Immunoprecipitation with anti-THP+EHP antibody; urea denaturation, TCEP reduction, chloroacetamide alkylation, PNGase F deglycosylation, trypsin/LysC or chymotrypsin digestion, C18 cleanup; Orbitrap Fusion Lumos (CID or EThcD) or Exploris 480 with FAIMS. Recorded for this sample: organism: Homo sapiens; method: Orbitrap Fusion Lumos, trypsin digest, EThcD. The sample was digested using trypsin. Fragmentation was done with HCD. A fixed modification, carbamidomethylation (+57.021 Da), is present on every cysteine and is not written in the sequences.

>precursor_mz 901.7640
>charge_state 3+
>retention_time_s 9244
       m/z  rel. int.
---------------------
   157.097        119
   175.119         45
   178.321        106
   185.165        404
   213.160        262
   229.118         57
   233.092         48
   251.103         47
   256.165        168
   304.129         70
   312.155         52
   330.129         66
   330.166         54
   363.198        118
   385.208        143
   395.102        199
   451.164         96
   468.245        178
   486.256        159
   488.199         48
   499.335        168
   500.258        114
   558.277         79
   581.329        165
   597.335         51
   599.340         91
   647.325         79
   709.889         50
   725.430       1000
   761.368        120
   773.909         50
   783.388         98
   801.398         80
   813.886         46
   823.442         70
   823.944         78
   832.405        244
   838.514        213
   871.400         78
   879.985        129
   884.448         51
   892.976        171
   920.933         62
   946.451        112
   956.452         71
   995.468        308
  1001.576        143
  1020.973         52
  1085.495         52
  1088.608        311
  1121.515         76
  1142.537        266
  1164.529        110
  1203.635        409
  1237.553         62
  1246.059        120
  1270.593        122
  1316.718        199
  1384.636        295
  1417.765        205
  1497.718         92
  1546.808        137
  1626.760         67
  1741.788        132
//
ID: LVYSAEEAVDEINQFYANFHSTR 99%
Modifications: none
Chemical formula: C121H175N31O40
Intensity explained: 37%
Backbone bonds with an ion: 19 of 22
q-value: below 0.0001
Assignments:
ion	m/z
y1	175.119
y3	363.198
y4	500.258
y5	647.325
y6	761.368
y7	832.405
y8	995.468
y9	1142.537
y10	1270.593
y11	1384.636
y12	1497.718
y13	1626.760
y13++	813.886
y14	1741.788
y14++	871.400
y15++	920.933
y16++	956.452
y17++	1020.973
y18++	1085.495
y20++	1164.529
y21++	1246.059
b2	213.160
y21-NH3++	1237.553
a2	185.165
internal-AEE	330.129